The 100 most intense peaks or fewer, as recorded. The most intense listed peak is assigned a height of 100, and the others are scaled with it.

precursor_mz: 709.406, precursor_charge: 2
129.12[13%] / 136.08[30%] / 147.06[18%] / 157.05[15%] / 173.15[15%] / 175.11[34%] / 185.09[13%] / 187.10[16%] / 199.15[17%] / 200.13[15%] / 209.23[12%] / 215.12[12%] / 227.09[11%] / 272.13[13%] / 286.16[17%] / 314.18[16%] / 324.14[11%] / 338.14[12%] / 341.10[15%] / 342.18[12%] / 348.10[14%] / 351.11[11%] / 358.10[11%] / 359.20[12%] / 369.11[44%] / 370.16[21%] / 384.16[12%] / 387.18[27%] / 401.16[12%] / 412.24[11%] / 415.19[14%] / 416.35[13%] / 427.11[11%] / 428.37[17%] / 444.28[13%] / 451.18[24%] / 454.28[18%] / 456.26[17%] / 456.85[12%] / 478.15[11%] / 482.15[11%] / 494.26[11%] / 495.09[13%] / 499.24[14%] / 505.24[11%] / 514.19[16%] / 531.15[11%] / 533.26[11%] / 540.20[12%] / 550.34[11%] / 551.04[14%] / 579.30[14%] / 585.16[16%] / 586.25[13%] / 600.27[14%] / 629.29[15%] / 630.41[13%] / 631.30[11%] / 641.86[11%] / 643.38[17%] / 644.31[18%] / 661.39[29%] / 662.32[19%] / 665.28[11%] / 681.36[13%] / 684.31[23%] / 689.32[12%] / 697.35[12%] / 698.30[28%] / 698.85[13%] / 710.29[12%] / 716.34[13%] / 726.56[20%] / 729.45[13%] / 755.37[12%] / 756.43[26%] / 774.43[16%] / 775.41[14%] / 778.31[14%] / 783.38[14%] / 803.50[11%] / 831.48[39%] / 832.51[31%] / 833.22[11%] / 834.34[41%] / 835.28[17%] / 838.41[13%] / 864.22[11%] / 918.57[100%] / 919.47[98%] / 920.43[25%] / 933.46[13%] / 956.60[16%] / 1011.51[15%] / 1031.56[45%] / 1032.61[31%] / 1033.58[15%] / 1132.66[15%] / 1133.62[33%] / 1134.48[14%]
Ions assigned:
mz,ion
175.11,y1 +R
338.14,y2 +Y
451.18,y3 +I
661.39,y5 +PI
774.43,y6 +L
831.48,y7 +G
918.57,y8 +S
1031.56,y9 +I
1132.66,y10 +T
173.15,b2 +DG
286.16,b3 +L
387.18,b4 +T
644.31,b7 +ISG
157.05,y1-H2O
643.38,y5-H2O
369.11,b4-H2O
482.15,b5-H2O
359.20,a4
136.08,imm. Y
1032.61,y9 iso1
Peptide call: DGLTISGLPIIYR (very high, 99%)
Modified residues: none
Molecular formula: C65H108N16O19
Bonds covered: 10 of 12
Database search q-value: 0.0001
From protein: Cyanoexosortase B system-associated protein (Tery_2692, Q111E3)
Residues the ladder does not order: D1-G2, P9-I10

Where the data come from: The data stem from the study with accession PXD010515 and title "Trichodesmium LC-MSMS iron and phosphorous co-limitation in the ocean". Sample origin: Trichodesmium erythraeum IMS101. Sample details: strain: IMS101. The proteins were cleaved with trypsin. Data were collected on Orbitrap Fusion. The fragment scans are low resolution (about ±0.5 m/z).